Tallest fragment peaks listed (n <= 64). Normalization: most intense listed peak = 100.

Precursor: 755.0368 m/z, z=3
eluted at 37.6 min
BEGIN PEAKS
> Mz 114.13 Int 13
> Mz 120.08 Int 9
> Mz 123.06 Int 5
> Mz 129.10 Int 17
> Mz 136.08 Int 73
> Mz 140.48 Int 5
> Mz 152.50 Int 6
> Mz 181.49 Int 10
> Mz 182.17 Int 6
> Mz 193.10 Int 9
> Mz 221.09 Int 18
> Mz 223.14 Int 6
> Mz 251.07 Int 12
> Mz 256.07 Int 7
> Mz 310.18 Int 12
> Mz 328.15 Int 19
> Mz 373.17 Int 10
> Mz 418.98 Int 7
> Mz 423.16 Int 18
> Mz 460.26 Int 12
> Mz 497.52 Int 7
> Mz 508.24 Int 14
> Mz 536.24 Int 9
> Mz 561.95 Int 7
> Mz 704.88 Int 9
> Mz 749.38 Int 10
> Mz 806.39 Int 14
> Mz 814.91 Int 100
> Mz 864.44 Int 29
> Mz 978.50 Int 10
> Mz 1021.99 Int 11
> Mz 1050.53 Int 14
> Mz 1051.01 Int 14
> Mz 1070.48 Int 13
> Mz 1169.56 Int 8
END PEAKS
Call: YGSDIVPFSKVDEEQMKYK - 0.99
Modified residues: none
Molecular formula: C102H155N23O33S
Calculated mass: 2262.0878 Da
Error: +0.3 ppm
Intensity explained: 71%
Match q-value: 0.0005
Protein: X-ray repair cross-complementing protein 5 (XRCC5, P13010)
Location: 316-334
Organism: Homo sapiens
Annotated peaks:
BEGIN PEAKS
> Mz 114.13 Int 13 "?"
> Mz 120.08 Int 9 "imm(F)"
> Mz 123.06 Int 5 "?"
> Mz 129.10 Int 17 "y1-H2O"
> Mz 136.08 Int 73 "imm(Y)"
> Mz 140.48 Int 5 "?"
> Mz 152.50 Int 6 "?"
> Mz 181.49 Int 10 "?"
> Mz 182.17 Int 6 "?"
> Mz 193.10 Int 9 "a2"
> Mz 221.09 Int 18 "b2"
> Mz 223.14 Int 6 "?"
> Mz 251.07 Int 12 "?"
> Mz 256.07 Int 7 "?"
> Mz 310.18 Int 12 "y2"
> Mz 328.15 Int 19 "?"
> Mz 373.17 Int 10 "internal-GSDI"
> Mz 418.98 Int 7 "?"
> Mz 423.16 Int 18 "b4"
> Mz 460.26 Int 12 "internal-PFSK"
> Mz 497.52 Int 7 "?"
> Mz 508.24 Int 14 "a5"
> Mz 536.24 Int 9 "b5"
> Mz 561.95 Int 7 "?"
> Mz 704.88 Int 9 "?"
> Mz 749.38 Int 10 "?"
> Mz 806.39 Int 14 "y13-NH3²⁺"
> Mz 814.91 Int 100 "y13²⁺"
> Mz 864.44 Int 29 "y14²⁺"
> Mz 978.50 Int 10 "y16²⁺"
> Mz 1021.99 Int 11 "?"
> Mz 1050.53 Int 14 "y18²⁺"
> Mz 1051.01 Int 14 "?"
> Mz 1070.48 Int 13 "y8"
> Mz 1169.56 Int 8 "y9"
END PEAKS

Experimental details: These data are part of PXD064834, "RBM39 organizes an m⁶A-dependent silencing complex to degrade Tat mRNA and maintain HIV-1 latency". The sample derives from Homo sapiens. Experimental condition: strain: J-Lat 10.6 (latently HIV-1-infected Jurkat); material: cell lysate; extract: RNA pull-down eluate. Digestion protease: trypsin. Spectra were recorded on Orbitrap Fusion Lumos using HCD fragmentation.